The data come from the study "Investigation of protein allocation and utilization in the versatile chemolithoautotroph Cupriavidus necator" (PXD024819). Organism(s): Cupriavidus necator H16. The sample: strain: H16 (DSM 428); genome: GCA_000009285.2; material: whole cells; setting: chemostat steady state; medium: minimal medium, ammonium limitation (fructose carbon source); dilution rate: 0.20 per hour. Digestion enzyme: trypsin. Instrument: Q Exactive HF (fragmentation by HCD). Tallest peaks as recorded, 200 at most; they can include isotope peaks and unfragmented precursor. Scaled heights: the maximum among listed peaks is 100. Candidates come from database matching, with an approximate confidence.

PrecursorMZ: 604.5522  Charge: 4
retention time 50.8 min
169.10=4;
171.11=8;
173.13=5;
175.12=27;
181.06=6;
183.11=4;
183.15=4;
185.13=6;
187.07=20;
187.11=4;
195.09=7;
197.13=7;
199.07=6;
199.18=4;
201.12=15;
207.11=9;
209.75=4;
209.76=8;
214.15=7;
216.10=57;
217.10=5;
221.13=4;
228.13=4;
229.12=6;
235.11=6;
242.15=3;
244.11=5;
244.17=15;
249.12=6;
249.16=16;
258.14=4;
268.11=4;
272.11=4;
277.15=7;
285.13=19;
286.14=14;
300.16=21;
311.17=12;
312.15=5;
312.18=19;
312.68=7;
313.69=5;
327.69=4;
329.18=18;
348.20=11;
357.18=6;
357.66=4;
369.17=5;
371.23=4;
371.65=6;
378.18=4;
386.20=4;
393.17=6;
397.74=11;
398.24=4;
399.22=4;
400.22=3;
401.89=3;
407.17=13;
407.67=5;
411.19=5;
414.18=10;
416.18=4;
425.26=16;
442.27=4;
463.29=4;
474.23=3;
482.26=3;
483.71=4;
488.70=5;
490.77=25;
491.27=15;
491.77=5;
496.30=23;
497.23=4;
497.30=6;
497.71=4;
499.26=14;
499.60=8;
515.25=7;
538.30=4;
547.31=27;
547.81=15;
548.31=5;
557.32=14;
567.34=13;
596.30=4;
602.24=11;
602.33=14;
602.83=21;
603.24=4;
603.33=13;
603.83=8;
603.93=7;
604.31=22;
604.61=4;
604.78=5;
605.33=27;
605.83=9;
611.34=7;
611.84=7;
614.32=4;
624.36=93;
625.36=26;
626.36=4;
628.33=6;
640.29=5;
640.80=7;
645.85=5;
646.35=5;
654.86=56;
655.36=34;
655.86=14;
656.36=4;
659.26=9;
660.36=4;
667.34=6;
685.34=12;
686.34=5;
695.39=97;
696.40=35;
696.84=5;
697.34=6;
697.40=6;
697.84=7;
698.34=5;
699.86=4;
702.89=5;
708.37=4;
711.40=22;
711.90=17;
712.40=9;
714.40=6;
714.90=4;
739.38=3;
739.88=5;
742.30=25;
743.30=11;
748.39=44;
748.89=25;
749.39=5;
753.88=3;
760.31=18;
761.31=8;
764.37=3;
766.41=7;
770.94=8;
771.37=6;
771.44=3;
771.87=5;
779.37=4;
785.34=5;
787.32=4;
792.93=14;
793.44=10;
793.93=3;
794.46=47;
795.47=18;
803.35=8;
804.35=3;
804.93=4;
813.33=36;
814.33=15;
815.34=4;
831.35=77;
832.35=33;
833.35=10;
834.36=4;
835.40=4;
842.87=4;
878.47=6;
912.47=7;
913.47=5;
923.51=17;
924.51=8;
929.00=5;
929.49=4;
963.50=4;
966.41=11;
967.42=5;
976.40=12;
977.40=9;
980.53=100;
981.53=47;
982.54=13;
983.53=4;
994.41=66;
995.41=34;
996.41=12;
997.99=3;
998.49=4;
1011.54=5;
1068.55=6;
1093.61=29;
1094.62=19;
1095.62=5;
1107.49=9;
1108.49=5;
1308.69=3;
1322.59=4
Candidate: FHEGMGTAYLSQIGEVAGAALHR
Confidence: 0.99
Molecular formula: C106H163N31O32S
Theoretical neutral mass: 2414.1801 Da
Precursor mass error: -0.2 ppm
Explained intensity: 76%
Bonds covered: 20 of 22
Precursor neutral mass: 2414.180 Da
Residues whose order the peaks leave open: F1-H2, G4-M5
Peak identities: int. IG 171.11; int. LS-CO 173.13; y1 175.12; int. LS-H2O 183.11; int. AL 185.13; int. EG 187.07; int. LS 201.12; int. AY-CO 207.11; int. QI-CO 214.15; int. SQ 216.10; int. SQ isotope 217.10; int. VAG 228.13; int. EV 229.12; int. AY 235.11; int. QI 242.15; int. YL-CO 249.16; int. YL 277.15; b2 285.13; int. GEV 286.14; int. IGE 300.16; int. LSQ-H2O 311.17; y2 312.18; int. LSQ 329.18; y7++ 348.20; int. GEVA 357.18; b7-H2O++ 371.65; int. SQIG 386.20; y8++ 397.74; y8++ isotope 398.24; int. IGEV 399.22; b8-H2O++ 407.17; b8-H2O++ isotope 407.67; b3 414.18; b8++ 416.18; y3 425.26; int. LSQI 442.27; y10-NH3++ 482.26; b9-H2O++ 488.70; y10++ 490.77; y10++ isotope 491.27; y10++ 2nd isotope 491.77; y4 496.30; y4 isotope 497.30; b9++ 497.71; y11-H2O++ 538.30; y11++ 547.31; y11++ isotope 547.81; y11++ 2nd isotope 548.31; y5 567.34; b5 602.24; y12-H2O++ 602.33; y12-NH3++ 602.83; b5 isotope 603.24; y12-NH3++ isotope 603.33; y12-NH3++ 2nd isotope 603.83; y12++ 611.34; y12++ isotope 611.84; y6 624.36; y6 isotope 625.36; y6 2nd isotope 626.36; y13-H2O++ 645.85; y13-H2O++ isotope 646.35; y13++ 654.86; y13++ isotope 655.36; y13++ 2nd isotope 655.86; y13++ 3rd isotope 656.36; b6 659.26; y7 695.39; y7 isotope 696.40; y7 2nd isotope 697.40; y14++ 711.40; y14++ isotope 711.90; y14++ 2nd isotope 712.40; b7-H2O 742.30; b7-H2O isotope 743.30; b7 760.31; b7 isotope 761.31; y15++ 792.93; y15++ isotope 793.44; y15++ 2nd isotope 793.93; y8 794.46; y8 isotope 795.47; a8 803.35; a8 isotope 804.35; b8-H2O 813.33; b8-H2O isotope 814.33; b8-H2O 2nd isotope 815.34; b8 831.35; b8 isotope 832.35; b8 2nd isotope 833.35; b8 3rd isotope 834.36; y9 923.51; y9 isotope 924.51; y10-NH3 963.50; a9 966.41; a9 isotope 967.42; b9-H2O 976.40; b9-H2O isotope 977.40; y10 980.53; y10 isotope 981.53; y10 2nd isotope 982.54; b9 994.41; b9 isotope 995.41; b9 2nd isotope 996.41; y11 1093.61; y11 isotope 1094.62; y11 2nd isotope 1095.62; b10 1107.49; b10 isotope 1108.49; y13 1308.69; b12 1322.59